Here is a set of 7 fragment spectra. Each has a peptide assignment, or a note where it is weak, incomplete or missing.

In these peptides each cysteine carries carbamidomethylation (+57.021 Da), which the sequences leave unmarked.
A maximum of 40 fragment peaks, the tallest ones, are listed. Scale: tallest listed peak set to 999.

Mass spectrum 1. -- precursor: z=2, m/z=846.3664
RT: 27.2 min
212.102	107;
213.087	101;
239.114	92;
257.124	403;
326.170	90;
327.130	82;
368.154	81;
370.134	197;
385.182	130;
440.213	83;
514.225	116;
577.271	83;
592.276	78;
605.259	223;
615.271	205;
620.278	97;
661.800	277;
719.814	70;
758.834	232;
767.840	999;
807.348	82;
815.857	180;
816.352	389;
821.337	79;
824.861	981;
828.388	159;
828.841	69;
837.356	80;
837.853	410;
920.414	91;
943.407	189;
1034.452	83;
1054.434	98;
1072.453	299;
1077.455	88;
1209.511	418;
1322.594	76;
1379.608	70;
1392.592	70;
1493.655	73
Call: [Carbamyl]-NPDLHEDNVTEQTH (confidence 99%)
Bonds covered: 10 of 13
Protein's organism: Homo sapiens
Order not fixed by the main ion series: P2-D3, N8-V9, T13-H14
Peak identities:
int(PD) 213.087
y2-H2O 239.114
y2 257.124
int(PDL) 326.170
y3-NH3 368.154
b3 370.134
y3 385.182
y4 514.225
y10^2 605.259
y5 615.271
b5 620.278
y11^2 661.800
y13-H2O^2 758.834
y13^2 767.840
y7 828.388
p-H2O^2 837.356
p-NH3^2 837.853
y8 943.407
y9-H2O 1054.434
y9 1072.453
b9 1077.455
y10 1209.511
y11 1322.594

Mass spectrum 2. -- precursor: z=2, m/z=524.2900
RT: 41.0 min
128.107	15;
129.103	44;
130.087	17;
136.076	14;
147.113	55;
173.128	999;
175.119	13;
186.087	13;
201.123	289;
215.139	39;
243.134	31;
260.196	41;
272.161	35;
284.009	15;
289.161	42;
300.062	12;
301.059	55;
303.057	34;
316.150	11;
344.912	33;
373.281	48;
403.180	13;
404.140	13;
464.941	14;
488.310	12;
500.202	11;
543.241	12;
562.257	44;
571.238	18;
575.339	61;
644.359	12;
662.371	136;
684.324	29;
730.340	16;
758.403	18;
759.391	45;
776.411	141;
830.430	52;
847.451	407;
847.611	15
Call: SLANSSDLLK (confidence 99%)
Bonds covered: 8 of 9
Protein's organism: Homo sapiens
Order not fixed by the main ion series: S1-L2
Peak identities:
y1-H2O 129.103
y1-NH3 130.087
y1 147.113
a2 173.128
int(AN) 186.087
b2 201.123
y2 260.196
b3 272.161
int(SDL) 316.150
y3 373.281
int(SSDL) 403.180
int(NSSD) 404.140
y4 488.310
b6-NH3 543.241
y5 575.339
y6-H2O 644.359
y6 662.371
y7-H2O 758.403
y7-NH3 759.391
y7 776.411
y8-NH3 830.430
y8 847.451

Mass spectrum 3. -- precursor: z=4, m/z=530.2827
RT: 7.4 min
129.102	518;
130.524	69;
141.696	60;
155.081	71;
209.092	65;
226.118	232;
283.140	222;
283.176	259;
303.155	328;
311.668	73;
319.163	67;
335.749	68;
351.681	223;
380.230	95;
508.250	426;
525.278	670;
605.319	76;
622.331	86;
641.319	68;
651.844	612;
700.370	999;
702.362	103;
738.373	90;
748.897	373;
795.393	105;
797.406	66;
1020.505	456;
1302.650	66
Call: NKPQGPPPPGKPQGPPPQGDK (confidence 90%)
Bonds covered: 9 of 20
Order not fixed by the main ion series: N1-G5, P9-K11, P12-Q13, P16-Q18, G19-K21
Peak identities:
y1-H2O 129.102
int(GP) 155.081
b2-NH3 226.118
int(PQG) 283.140
int(PGK) 283.176
b6-NH3^2 303.155
b6^2 311.668
y3 319.163
b7-NH3^2 351.681
int(PPGK) 380.230
b5-NH3 508.250
b5 525.278
b6 622.331
y6 641.319
y13^2 651.844
y14^2 700.370
b7-NH3 702.362
y7 738.373
y15^2 748.897
y8 795.393
y10 1020.505

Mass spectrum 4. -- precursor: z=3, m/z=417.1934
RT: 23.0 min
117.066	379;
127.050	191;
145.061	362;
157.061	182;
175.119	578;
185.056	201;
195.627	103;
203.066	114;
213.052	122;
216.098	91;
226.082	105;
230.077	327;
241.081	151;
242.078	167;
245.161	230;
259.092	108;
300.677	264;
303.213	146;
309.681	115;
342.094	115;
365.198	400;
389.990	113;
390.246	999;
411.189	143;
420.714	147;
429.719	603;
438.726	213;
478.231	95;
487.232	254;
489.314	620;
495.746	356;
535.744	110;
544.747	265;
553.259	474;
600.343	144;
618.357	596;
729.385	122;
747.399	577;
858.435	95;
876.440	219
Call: GSDNEEEVSKR (confidence 99%)
Bonds covered: 9 of 10
Protein's organism: Homo sapiens
Order not fixed by the main ion series: G1-S2
Peak identities:
a2 117.066
b2-H2O 127.050
b2 145.061
y1 175.119
int(SD-H2O) 185.056
y3^2 195.627
int(SD) 203.066
int(DN) 230.077
int(EE-H2O) 241.081
b3-H2O 242.078
y4^2 245.161
int(EE) 259.092
y5-H2O^2 300.677
y2 303.213
y5^2 309.681
y6-H2O^2 365.198
y3 390.246
p-H2O^3 411.189
y7-H2O^2 429.719
y7^2 438.726
y8-NH3^2 487.232
y4 489.314
y8^2 495.746
y9-NH3^2 544.747
y9^2 553.259
y5-H2O 600.343
y5 618.357
y6-H2O 729.385
y6 747.399
y7-H2O 858.435
y7 876.440

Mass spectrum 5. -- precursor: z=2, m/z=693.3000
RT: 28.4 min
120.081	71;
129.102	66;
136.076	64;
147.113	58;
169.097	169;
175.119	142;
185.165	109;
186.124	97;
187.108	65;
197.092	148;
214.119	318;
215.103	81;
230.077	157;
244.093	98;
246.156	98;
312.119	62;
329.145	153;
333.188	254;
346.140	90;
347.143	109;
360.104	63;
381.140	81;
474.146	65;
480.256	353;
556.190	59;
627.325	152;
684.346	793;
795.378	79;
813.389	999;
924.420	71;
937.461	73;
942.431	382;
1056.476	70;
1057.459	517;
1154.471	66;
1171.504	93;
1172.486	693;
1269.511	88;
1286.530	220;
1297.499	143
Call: VNDN[Deamidated]EEGFFSAR (confidence 99%)
Bonds covered: 11 of 11
Protein's organism: Homo sapiens
Order not fixed by the main ion series: none
Peak identities:
immonium F 120.081
y1 175.119
a2 186.124
b2-NH3 197.092
b2 214.119
int(ND) 230.077
y2 246.156
b3-NH3 312.119
b3 329.145
y3 333.188
int(DN[Deamidated]E) 360.104
int(NDN[Deamidated]E) 474.146
y4 480.256
b5-NH3 556.190
y5 627.325
y6 684.346
y7-H2O 795.378
y7 813.389
y8-H2O 924.420
y8 942.431
y9 1057.459
y10-H2O 1154.471
y10 1172.486
y11-NH3 1269.511
y11 1286.530

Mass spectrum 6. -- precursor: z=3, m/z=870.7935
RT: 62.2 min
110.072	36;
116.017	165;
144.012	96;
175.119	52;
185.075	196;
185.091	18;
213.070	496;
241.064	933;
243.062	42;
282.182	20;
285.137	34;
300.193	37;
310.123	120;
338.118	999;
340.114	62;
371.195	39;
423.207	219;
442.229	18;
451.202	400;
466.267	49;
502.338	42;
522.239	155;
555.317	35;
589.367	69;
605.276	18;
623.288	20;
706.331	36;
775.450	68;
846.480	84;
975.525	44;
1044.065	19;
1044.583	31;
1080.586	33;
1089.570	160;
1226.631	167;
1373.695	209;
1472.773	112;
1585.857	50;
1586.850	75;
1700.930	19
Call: PDN[Deamidated]LPTTSVVIVFHNEAWSTLLR (confidence 70%); else PDNLPTTSVVIVFHNEAWSTLLR via the M+1 peak (confidence 25%)
A deamidated peptide is hard to tell from a heavier isotope of the unmodified one.
Protein's organism: Homo sapiens
Peak identities for the first candidate:
immonium H 110.072
y1 175.119
a2 185.091
y4 502.338
y5 589.367
y6 775.450
y7 846.480
y8 975.525
y9 1089.570
y10 1226.631
y11 1373.695
y12 1472.773
y13 1585.857
y13 M+1 1586.850

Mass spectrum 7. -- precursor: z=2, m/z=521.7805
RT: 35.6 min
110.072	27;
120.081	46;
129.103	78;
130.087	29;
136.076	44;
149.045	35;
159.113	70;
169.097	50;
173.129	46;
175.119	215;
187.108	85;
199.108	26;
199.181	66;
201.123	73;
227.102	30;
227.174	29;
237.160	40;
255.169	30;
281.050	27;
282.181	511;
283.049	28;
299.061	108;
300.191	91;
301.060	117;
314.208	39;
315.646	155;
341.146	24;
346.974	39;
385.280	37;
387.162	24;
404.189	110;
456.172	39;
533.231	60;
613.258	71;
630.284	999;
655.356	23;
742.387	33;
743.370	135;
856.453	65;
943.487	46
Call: VSLLPENDR (confidence 99%)
Bonds covered: 7 of 8
Protein's organism: Homo sapiens
Order not fixed by the main ion series: N7-D8
Peak identities:
a2 159.113
b2-H2O 169.097
int(SL-CO) 173.129
y1 175.119
b2 187.108
int(PE-CO) 199.108
int(LL-CO) 199.181
int(SL) 201.123
int(PE) 227.102
int(LL) 227.174
b3-H2O 282.181
b3 300.191
int(SLL) 314.208
y5^2 315.646
int(PEN) 341.146
y3-NH3 387.162
y3 404.189
int(PEND) 456.172
y4 533.231
y5-NH3 613.258
y5 630.284
y6 743.370
y7 856.453
y8 943.487

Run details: Species of origin: Homo sapiens. Fragmentation type: HCD.